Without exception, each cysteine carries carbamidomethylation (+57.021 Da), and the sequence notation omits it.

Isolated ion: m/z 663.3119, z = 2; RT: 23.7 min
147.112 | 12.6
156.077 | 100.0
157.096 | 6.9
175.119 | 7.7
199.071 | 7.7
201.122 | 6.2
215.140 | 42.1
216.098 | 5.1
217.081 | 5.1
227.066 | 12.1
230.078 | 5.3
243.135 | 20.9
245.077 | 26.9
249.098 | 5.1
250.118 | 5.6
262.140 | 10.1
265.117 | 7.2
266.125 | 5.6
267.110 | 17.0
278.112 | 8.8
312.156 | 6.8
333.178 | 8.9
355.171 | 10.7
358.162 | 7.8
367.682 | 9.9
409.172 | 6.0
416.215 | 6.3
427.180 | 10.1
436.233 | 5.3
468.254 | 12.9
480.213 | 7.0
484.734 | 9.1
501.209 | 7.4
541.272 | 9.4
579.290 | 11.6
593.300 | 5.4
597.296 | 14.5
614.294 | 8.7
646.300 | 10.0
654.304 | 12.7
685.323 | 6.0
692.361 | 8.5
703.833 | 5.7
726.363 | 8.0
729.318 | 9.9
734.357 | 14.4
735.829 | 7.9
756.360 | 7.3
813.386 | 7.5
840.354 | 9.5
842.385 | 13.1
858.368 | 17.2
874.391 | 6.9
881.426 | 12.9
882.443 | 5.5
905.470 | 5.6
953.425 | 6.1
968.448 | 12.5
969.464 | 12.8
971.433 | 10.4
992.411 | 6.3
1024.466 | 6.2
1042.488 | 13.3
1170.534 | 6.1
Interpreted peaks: y1 +H (156.077), y3 +AQ (355.171), y4 +I (468.254), y5 +E (597.296), y6 +H (734.357), y6++ (367.682), y7 +F (881.426), y8 +S (968.448), y8++ (484.734), y9++ +I (541.272), b2 +ED (245.077), b3 +I (358.162), b6 +SFH (729.318), b7 +E (858.368), b8 +I (971.433), b9 +A (1042.488), b10 +Q (1170.534), y2-H2O (266.125), y2-NH3 (267.110), y5-H2O (579.290), b2-H2O (227.066), b4-H2O (427.180), b7-H2O (840.354), b8-H2O (953.425), b9-H2O (1024.466), a2 (217.081), precursor-H2O++ (654.304), internal IS (201.122), internal EI-CO (215.140), internal EI (243.135), internal SFHE (501.209)
Top hit: EDISFHEIAQH, probability 0.99
Chemical formula: C58H84N16O20
Error: +3.4 ppm
Backbone bonds with an ion: 9 of 10
Termini: one end was not made by the enzyme
Residues the ladder does not order: E1-D2

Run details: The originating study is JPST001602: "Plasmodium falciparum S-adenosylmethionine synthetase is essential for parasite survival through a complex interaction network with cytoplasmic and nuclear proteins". Recorded for this sample: organism: Plasmodium falciparum; strain: NF54; extract: streptavidin pull-down of biotinylated proteins; method: nanoLC-MS/MS Orbitrap Exploris 480 DDA positive mode. Protein cleavage by trypsin. Tandem mass spectra were obtained by HCD.